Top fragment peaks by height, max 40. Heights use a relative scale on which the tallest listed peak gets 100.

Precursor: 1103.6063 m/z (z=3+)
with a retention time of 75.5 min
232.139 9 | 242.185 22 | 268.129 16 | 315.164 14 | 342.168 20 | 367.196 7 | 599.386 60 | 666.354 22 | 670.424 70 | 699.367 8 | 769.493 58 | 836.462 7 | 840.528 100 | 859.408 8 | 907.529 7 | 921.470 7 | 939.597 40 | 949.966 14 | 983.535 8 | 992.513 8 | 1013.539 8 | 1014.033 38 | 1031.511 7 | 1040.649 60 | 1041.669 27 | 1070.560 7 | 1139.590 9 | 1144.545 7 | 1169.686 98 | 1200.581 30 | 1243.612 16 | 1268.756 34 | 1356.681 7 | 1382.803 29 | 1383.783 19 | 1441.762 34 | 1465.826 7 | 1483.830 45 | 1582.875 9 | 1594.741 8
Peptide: LKPPFPAGVGLFGC(cam)PSTVTNVETVAVAPTILR
Confidence in the match: good
Monoisotopic mass: 3307.8003 Da | Mass error: -1.0 ppm | Bond coverage: 13 of 31 | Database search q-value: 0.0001 | From protein: NADH dehydrogenase [ubiquinone] flavoprotein 1, mitochondrial (PHATR_43944, B5Y4V1) | Protein positions: 229-260 | Observed mass: 3307.797 Da
Assigned peaks:
mz,ion
599.386,y5
670.424,y6
769.493,y7
840.528,y8
939.597,y9
1040.649,y10
1169.686,y11
1268.756,y12
1382.803,y13
1483.830,y14
242.185,b2
907.529,b9
1441.762,b14
1070.560,b21++
1465.826,y14-H2O
315.164,internal-VTN

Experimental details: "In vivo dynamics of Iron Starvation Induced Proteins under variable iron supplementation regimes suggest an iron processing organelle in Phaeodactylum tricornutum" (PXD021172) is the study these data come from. The sample was taken from Phaeodactylum tricornutum. Sample conditions: material: cells. Peptides were generated by digestion with trypsin. The instrument used was Q Exactive Plus.